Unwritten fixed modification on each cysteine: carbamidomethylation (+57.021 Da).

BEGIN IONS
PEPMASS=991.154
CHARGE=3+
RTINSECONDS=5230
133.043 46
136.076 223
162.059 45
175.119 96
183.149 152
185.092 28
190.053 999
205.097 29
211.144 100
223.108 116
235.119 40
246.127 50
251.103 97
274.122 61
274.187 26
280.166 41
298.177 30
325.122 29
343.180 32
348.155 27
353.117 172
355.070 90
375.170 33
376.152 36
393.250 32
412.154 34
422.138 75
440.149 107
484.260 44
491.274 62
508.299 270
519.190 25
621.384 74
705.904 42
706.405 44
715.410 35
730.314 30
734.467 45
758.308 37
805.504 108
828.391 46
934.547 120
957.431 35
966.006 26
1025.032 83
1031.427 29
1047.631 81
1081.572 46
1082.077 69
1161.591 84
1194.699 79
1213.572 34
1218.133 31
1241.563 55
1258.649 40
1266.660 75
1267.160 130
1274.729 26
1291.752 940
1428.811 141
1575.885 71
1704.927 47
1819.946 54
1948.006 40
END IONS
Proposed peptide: (ac)-M(ox)YSPLCLTQDEFHPFIEALLPHVR 0.90; alternatively (ac)-M(ox)YSPICLTQDEFHPFIEALLPHVR 0.05
Modified residues: acetylation on the N-terminus and oxidation on M1
Calculated monoisotopic mass: 2970.4408 Da
Explained intensity: 91%
Order not shown by the fragments: P21-H22
Interpreted peaks under the best match: 190.053: b1, 1291.752: y11, 508.299: y4, 136.076: imm(Y), 353.117: b2, 183.149: internal-PL-CO, 1428.811: y12, 1267.160: y21^2 M+1, 934.547: y8, 223.108: internal-YS-CO, 805.504: y7, 440.149: b3, 211.144: internal-PL, 251.103: internal-YS, 175.119: y1, 1161.591: y19^2, 1025.032: y17^2, 1047.631: y9, 1194.699: y10, 422.138: b3-H2O, 1266.660: y21^2, 621.384: y5, 1575.885: y13, 1082.077: y18^2 M+1, 491.274: y4-NH3, 274.122: internal-LC, 1819.946: y15, 246.127: internal-LC-CO, 1704.927: y14, 133.043: imm(C(cam)), 1081.572: y18^2, 734.467: y6, 162.059: a1, 706.405: y12-H2O^2 M+1, 484.260: internal-PLCL, 705.904: y12-H2O^2, 280.166: internal-SPL-H2O, 235.119: internal-HP, 1948.006: y16, 376.152: b3-CH4SO, 412.154: a3, 375.170: internal-CLT, 1218.133: y20^2, 298.177: internal-SPL, 325.122: a2, 185.092: internal-SP, 348.155: internal-YSP, 274.187: y2, 1274.729: y11-NH3, 519.190: b4-H2O

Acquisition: The origin of the sample is Homo sapiens. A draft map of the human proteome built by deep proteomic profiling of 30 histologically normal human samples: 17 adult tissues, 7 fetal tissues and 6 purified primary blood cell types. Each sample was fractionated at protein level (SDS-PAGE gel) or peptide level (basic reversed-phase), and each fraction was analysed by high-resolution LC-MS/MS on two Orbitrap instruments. The sample: clinical group: histologically normal; time: fetal; material: ovary; extract: SDS-PAGE gel protein fractionation; method: gel fractionation, LTQ Orbitrap Velos; fraction: 12. The digesting enzyme was trypsin. Fragmentation | HCD.